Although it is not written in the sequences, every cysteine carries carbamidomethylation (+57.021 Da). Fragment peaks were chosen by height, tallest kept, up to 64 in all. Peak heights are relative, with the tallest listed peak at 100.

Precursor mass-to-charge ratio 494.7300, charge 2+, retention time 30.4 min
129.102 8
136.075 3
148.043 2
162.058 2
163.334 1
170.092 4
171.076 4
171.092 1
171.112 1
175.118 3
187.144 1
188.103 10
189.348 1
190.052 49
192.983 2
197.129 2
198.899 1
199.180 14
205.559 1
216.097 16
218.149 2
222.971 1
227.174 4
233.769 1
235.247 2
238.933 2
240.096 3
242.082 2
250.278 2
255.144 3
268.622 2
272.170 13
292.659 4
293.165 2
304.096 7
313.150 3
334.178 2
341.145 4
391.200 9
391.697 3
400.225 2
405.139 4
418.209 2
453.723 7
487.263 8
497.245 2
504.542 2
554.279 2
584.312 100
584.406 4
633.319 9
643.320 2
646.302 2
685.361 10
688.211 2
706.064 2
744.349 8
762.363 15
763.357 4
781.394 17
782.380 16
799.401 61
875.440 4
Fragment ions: y1 (175.118) | y2 (272.170) | y3 (400.225) | y4 (487.263) | y5 (584.312) | y5²⁺ (292.659) | y6 (685.361) | y7 (799.401) | b1 (190.052) | b2 (304.096) | b3 (405.139) | y2-NH3 (255.144) | y6-H2O²⁺ (334.178) | y7-H2O (781.394) | y7-NH3 (782.380) | y7-H2O²⁺ (391.200) | b2-CH4SO (240.096) | b3-CH4SO (341.145) | a1 (162.058) | int NT-CO (188.103) | int NT (216.097) | int NTP (313.150)
Proposed peptide: (ac)-M(ox)NTPSQPR
Probability: 90%
PTMs: acetylation on the N-terminus and oxidation on M1; Precursor mass error: +1.1 ppm; Bonds covered: 7 of 7; Protein match: Eukaryotic translation initiation factor 4 gamma 1 (EIF4G1, Q04637); Position in protein: 41-48

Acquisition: Sample: Homo sapiens. Fragmentation mode: HCD.